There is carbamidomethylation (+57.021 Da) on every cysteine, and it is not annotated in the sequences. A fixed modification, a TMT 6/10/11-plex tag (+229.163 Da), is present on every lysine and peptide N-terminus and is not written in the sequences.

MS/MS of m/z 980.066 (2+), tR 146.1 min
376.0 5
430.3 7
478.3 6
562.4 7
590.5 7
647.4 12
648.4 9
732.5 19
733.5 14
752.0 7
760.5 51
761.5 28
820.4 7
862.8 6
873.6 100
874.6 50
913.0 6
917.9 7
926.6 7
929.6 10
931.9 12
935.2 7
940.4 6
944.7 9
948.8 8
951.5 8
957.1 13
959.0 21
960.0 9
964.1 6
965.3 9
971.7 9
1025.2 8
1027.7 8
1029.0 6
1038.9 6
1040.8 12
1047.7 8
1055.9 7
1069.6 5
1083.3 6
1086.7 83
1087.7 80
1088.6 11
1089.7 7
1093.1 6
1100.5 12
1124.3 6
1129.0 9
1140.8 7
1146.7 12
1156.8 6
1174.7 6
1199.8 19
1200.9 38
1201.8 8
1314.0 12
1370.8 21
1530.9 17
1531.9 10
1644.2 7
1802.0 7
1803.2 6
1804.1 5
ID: SLCGIIPGLSSIFLPR [0.99]
PTMs: only the fixed ones; Share of listed intensity explained: 43%; Cleavages seen: 8 of 15; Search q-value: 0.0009; Residues the ladder does not order: S1-L2, P7-G8, S11-R16
Explained peaks: 732.5 y6+, 1086.7 y10+, 1199.8 y11+, 430.3 b2+, 590.5 b3+, 647.4 b4+, 760.5 b5+, 873.6 b6+, 1027.7 b8+, 1140.8 b9+, 1069.6 y10-NH3+, 562.4 a3+, 761.5 b5+ isotope, 874.6 b6+ isotope

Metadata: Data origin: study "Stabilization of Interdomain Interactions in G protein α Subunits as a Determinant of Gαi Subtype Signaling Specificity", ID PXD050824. Organism(s): Homo sapiens. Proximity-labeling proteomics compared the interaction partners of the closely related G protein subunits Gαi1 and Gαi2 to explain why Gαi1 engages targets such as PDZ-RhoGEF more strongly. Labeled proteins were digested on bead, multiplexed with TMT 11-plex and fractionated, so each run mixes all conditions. Proteolysis was carried out with trypsin. Mass spectrometer Orbitrap Fusion, fragmentation CID. Fragment masses are of low resolution, good to about 0.5 m/z.